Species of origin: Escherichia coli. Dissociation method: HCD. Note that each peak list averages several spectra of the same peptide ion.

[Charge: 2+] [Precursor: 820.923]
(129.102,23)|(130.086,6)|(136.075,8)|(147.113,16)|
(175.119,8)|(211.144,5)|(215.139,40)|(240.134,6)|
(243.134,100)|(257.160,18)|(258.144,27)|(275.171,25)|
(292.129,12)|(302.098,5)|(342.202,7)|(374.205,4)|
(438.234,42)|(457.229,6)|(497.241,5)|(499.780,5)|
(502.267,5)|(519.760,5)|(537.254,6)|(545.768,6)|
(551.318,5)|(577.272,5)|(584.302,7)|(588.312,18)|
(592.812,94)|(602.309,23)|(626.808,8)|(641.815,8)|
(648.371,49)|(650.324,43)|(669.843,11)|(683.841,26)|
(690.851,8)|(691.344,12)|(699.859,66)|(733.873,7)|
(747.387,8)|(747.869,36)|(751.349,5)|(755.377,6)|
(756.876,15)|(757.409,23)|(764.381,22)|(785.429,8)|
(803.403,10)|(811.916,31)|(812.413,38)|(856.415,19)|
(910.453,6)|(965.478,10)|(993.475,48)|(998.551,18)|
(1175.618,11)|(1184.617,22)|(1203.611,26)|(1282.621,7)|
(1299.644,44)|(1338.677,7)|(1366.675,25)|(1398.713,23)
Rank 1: IEVN[Deamidated]GEGRHPLYQK (almost certain)
Modifications: deamidation on N4 | Molecular formula: C72H113N21O23 | Theoretical neutral mass: 1639.8318 Da | Bond coverage: 11 of 13 | Species: Escherichia coli | Order taken from the database: G5-E6, G7-R8
Annotated peaks:
mz,ion
243.134,b2
592.812,y10^2
699.859,y12^2
648.371,y5
993.475,b9
1299.644,y11
650.324,y11^2
438.234,y3
215.139,a2
812.413,p-NH3^2
747.869,b13^2
811.916,p-H2O^2
258.144,y2-NH3
1203.611,b11
683.841,b12^2
275.171,y2
1366.675,b12
129.102,y1-H2O
602.309,b11^2
1398.713,y12
764.381,y13^2
1184.617,y10
856.415,b8
257.160,y2-H2O
998.551,y8
147.113,y1
292.129,int. YQ
691.344,y12-NH3^2
1175.618,a11
965.478,a9
690.851,y12-H2O^2
785.429,y6
641.815,y11-NH3^2
136.075,Y immonium
584.302,y10-NH3^2
342.202,b3
1282.621,y11-NH3
1338.677,a12
130.086,y1-NH3
457.229,b4
755.377,y13-H2O^2
545.768,b10^2
537.254,b10-NH3^2
499.780,y8^2
497.241,b9^2
502.267,int. PLYQ
302.098,int. N[Deamidated]GE
211.144,int. PL
551.318,y4
374.205,int. PLY